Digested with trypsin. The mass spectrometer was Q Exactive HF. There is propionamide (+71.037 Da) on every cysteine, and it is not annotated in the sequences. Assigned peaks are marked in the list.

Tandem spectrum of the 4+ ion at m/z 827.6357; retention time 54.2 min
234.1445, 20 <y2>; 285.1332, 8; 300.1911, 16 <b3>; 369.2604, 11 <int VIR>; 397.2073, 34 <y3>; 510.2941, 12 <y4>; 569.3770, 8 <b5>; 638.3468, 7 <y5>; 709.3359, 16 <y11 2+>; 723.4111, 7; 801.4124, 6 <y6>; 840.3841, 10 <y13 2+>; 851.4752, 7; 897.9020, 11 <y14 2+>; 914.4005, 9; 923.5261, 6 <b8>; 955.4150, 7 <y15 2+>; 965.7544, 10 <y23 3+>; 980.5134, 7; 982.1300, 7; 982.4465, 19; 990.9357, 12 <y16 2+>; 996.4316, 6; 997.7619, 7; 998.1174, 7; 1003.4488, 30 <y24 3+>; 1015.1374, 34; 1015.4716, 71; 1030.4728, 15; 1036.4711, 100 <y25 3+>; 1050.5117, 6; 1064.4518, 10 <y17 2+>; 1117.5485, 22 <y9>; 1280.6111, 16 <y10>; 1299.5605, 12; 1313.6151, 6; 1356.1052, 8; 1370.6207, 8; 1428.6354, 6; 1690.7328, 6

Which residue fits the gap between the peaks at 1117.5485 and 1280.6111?
The gap equals 163.0626 and corresponds to tyrosine (Y), which has a residue mass of 163.0633.

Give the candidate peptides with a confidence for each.
TVVIRPQEQEM[Oxidation]ADDFDHYTNTYQIYSK
Probability correct: 0.99

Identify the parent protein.
Glycine N-phenylacetyltransferase (O77512), residues 54 to 80 (shared; other genes: 2).

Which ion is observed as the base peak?
m/z 1036.4711 is labelled y25 3+, which refers to the last 25 residues (VIRPQEQEMADDFDHYTNTYQIYSK), charge 3+.

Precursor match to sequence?
That is an error of -0.1 ppm, since the calculated m/z is 827.6358.